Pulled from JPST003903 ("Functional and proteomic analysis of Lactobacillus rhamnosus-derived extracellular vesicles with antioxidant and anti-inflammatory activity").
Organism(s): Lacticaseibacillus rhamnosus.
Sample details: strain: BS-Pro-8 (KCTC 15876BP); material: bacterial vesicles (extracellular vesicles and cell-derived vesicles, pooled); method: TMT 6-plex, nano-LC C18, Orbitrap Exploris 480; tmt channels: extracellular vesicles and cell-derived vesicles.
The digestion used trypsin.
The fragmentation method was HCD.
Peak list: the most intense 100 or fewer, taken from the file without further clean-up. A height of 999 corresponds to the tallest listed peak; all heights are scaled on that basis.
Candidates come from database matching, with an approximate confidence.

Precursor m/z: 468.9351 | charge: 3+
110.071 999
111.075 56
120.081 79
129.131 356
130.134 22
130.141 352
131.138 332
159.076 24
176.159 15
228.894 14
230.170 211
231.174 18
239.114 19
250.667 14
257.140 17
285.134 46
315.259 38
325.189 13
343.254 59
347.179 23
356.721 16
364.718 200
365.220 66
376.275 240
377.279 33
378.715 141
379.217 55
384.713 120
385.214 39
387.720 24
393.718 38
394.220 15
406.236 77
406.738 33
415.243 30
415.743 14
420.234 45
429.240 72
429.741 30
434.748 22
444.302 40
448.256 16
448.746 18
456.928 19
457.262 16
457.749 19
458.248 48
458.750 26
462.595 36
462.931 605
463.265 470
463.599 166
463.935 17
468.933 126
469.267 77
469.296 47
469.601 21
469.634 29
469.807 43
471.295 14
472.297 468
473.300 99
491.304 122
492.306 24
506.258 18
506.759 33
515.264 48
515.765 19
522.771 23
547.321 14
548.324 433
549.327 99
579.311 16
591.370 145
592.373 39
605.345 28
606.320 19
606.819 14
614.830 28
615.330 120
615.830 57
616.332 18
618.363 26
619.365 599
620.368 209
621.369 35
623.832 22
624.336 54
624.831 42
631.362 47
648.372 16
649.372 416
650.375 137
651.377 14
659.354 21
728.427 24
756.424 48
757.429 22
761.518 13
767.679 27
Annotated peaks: 376.275 -> y1 | 491.304 -> y2 | 548.324 -> y3 | 649.372 -> y4 | 325.189 -> y4++ | 393.718 -> y5++ | 343.254 -> b1 | 472.297 -> b2 | 619.365 -> b3 | 756.424 -> b4 | 378.715 -> b4++ | 429.240 -> b5++ | 457.749 -> b6++ | 515.264 -> b7++ | 631.362 -> y4-H2O | 384.713 -> y5-H2O++ | 458.248 -> y6-H2O++ | 522.771 -> y7-H2O++ | 420.234 -> b5-H2O++ | 448.746 -> b6-H2O++ | 506.258 -> b7-H2O++ | 315.259 -> a1 | 444.302 -> a2 | 591.370 -> a3 | 728.427 -> a4 | 462.931 -> prec-H2O+++ | 468.933 -> prec+++ | 159.076 -> TG internal | 239.114 -> HT internal | 257.140 -> FH-CO internal | 285.134 -> FH internal | 110.071 -> imm H | 120.081 -> imm F | 230.170 -> cleaved tag | 129.131 -> reporter | 130.134 -> reporter | 130.141 -> reporter | 131.138 -> reporter | 111.075 -> imm H 13C | 231.174 -> cleaved tag 13C | 377.279 -> y1 13C | 379.217 -> b4++ 13C | 385.214 -> y5-H2O++ 13C | 394.220 -> y5++ 13C | 429.741 -> b5++ 13C | 458.750 -> y6-H2O++ 13C | 463.265 -> prec-H2O+++ 13C | 463.599 -> prec-H2O+++ 13C2 | 463.935 -> prec-H2O+++ 13C3 | 469.267 -> prec+++ 13C | 469.601 -> prec+++ 13C2 | 473.300 -> b2 13C | 492.306 -> y2 13C | 515.765 -> b7++ 13C | 549.327 -> y3 13C | 592.373 -> a3 13C | 620.368 -> b3 13C | 621.369 -> b3 13C2 | 650.375 -> y4 13C | 651.377 -> y4 13C2 | 757.429 -> b4 13C
Best match: (+229.16)-IEFHTGDK(+229.16)
Match probability: 0.99
Molecular formula: C58[13C]8H103N13[15N]2O18 | Calculated monoisotopic mass: 1403.7815 Da | Precursor mass error: +1.4 ppm | Bonds covered: 7 of 7 | Protein match: Pyruvate kinase (pyk, A0A7Y7UHL5) | Protein positions: 84-91 | Species: Lacticaseibacillus rhamnosus | Precursor neutral mass: 1403.783 Da